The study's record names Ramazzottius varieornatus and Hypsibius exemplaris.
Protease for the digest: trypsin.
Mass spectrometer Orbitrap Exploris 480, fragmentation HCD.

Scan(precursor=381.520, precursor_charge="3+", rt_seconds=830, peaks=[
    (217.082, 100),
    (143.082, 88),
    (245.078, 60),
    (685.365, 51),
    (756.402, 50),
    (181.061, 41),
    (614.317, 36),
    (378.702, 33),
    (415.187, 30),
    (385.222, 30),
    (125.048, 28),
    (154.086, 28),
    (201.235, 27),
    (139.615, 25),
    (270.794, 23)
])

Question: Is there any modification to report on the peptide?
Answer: No, none.

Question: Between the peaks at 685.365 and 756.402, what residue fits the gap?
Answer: Gap of 71.037 observed, consistent with residue mass 71.037 for alanine (A).

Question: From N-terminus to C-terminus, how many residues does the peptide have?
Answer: It contains 11 residues.

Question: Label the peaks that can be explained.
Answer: 385.222 (y(3) +HTK); 685.365 (y(6) +ATQ); 756.402 (y(7) +A); 378.702 (y(7)(2+)); 245.078 (b(2) +DE); 217.082 (a(2)); 143.082 (AA internal)

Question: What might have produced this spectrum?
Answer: DEAAAATQHTK
Estimated probability: 0.99